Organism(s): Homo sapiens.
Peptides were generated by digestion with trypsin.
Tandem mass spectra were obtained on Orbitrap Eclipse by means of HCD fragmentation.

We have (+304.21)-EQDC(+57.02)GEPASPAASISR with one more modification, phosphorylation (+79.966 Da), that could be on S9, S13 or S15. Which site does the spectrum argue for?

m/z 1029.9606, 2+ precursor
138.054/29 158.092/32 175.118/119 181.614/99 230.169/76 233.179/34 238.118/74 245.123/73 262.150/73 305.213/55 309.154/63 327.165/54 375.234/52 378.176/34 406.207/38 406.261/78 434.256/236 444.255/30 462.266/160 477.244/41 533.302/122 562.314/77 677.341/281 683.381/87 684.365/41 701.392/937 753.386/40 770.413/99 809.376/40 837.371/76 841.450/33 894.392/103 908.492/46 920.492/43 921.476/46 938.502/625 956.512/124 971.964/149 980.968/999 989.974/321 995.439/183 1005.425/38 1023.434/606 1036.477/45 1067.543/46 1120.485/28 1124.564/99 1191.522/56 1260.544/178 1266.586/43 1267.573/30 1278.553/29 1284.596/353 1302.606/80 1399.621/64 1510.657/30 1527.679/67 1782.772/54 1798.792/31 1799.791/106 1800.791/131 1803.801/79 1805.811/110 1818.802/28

The peptide is (+304.21)-EQDC(+57.02)GEPAS(+79.97)PAASISR, with the modification on S9. y4 at 462.266, y5 at 533.302 and y7 at 701.392 can be explained by S9 but not by S13. Localization to S9 is in line with y4 at 462.266, y5 at 533.302 and y7 at 701.392; localization to S15 is not.

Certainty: high
Labelled peaks: 175.118 -> y1, 262.150 -> y2, 375.234 -> y3, 462.266 -> y4, 533.302 -> y5, 701.392 -> y7, 1036.477 -> y10, 434.256 -> b1, 562.314 -> b2, 677.341 -> b3, 837.371 -> b4, 894.392 -> b5, 1023.434 -> b6, 1120.485 -> b7, 1191.522 -> b8, 158.092 -> y1-NH3, 245.123 -> y2-NH3, 444.255 -> y4-H2O, 683.381 -> y7-H2O, 684.365 -> y7-NH3, 770.413 -> y8-H3PO4, 841.450 -> y9-H3PO4, 938.502 -> y10-H3PO4, 1067.543 -> y11-H3PO4, 1124.564 -> y12-H3PO4, 1284.596 -> y13-H3PO4, 1399.621 -> y14-H3PO4, 1527.679 -> y15-H3PO4, 1005.425 -> b6-H2O, 1260.544 -> b9-H3PO4, 406.261 -> a1, 809.376 -> a4, 995.439 -> a6, 980.968 -> precursor-H3PO4++, 327.165 -> internal PAAS, 305.213 -> whole tag